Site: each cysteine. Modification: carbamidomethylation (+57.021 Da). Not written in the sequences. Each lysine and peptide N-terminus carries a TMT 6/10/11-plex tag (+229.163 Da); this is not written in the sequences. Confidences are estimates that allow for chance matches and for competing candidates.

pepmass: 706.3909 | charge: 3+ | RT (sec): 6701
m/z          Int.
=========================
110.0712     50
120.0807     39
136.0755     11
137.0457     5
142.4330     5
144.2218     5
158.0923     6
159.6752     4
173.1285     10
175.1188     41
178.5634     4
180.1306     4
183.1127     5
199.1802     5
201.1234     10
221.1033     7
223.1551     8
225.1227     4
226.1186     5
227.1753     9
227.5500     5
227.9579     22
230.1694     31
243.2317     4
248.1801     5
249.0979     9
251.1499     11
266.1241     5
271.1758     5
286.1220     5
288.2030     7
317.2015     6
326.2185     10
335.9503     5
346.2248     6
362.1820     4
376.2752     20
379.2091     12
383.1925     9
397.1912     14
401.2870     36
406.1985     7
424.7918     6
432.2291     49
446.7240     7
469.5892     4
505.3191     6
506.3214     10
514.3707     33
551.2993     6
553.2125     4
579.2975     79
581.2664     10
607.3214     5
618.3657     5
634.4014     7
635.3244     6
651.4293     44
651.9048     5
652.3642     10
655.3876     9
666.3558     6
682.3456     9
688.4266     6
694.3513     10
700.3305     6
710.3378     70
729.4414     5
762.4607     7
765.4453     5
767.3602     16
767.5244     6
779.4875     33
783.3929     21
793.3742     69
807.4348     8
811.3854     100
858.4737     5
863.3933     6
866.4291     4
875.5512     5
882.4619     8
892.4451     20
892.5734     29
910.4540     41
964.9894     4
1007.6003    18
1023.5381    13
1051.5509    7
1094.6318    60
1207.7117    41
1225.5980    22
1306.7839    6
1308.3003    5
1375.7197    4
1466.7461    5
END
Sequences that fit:
1) SDFMTVLSDLQHILIR: confident, 99%
Modified residues: only the fixed ones
Monoisotopic mass: 2116.1554 Da
Error: -2.1 ppm
Share of listed intensity explained: 76%
Bonds covered: 15 of 15
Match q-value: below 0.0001
Peak labels:
811.39 → b5
579.30 → b3
710.34 → b4
793.37 → b5-H2O
1094.63 → y9
110.07 → immonium H
432.23 → b2
651.43 → y5
175.12 → y1
910.45 → b6
1207.71 → y10
120.08 → immonium F
401.29 → y3
779.49 → y6
514.37 → y4
230.17 → whole tag
892.57 → y7
1225.60 → b9
783.39 → a5
892.45 → b6-H2O
1007.60 → y8
1023.54 → b7
379.21 → int LQH
251.15 → int HI
326.22 → y5++
173.13 → int TV-CO
201.12 → int TV
682.35 → a4
227.18 → int IL
223.16 → int HI-CO
882.46 → a6
762.46 → y6-NH3
634.40 → y5-NH3
288.20 → y2
551.30 → a3
158.09 → y1-NH3
1306.78 → y11
317.20 → b1
271.18 → y2-NH3
199.18 → int IL-CO
875.55 → y7-NH3
183.11 → int TV-H2O
266.12 → int QH
1466.75 → b11

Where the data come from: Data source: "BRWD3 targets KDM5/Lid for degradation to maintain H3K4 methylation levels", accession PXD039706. Sample source (organism): Drosophila melanogaster. Cleavage enzyme: trypsin. Mass spectrometer Orbitrap Fusion, fragmentation HCD.